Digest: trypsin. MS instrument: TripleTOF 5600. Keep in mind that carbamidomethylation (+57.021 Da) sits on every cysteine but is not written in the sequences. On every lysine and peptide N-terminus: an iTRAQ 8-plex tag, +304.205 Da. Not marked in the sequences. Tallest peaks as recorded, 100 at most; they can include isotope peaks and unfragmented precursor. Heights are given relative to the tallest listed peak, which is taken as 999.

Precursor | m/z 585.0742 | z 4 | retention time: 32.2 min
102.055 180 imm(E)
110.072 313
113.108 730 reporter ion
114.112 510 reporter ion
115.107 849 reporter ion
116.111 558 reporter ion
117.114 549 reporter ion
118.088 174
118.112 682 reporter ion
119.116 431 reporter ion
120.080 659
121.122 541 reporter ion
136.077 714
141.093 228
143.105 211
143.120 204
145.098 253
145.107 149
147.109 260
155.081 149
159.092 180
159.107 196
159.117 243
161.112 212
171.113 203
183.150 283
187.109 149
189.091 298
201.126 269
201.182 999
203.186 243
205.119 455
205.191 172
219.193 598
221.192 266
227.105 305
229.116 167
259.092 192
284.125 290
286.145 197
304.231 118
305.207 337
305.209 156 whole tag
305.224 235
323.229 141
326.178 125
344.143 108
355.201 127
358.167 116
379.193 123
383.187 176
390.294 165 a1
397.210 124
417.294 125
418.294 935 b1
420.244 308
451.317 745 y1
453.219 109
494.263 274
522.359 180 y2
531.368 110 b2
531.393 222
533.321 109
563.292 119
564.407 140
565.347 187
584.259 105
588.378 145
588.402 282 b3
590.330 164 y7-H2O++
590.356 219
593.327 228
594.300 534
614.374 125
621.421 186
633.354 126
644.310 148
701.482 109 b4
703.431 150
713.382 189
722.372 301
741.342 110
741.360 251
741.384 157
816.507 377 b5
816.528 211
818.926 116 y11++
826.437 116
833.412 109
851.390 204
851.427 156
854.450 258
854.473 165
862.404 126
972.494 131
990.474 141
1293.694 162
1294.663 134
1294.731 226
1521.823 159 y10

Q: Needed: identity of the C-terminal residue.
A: K, lysine.

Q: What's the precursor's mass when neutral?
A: From (m/z − 1.00728) × 4 we get 2336.268 Da.

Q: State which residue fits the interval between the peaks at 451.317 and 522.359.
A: Gap of 71.042 observed, consistent with residue mass 71.037 for alanine (A).

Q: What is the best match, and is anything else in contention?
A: IIGIDLNPNRFEEAK (prob. 99%)

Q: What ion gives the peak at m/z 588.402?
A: Identity of m/z 588.402: b3 - the first 3 residues (IIG), charge 1+.

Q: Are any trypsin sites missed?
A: Uncut after R10; total 1.

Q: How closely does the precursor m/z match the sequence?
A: The deviation from the calculated m/z of 585.0901 is -27.2 ppm.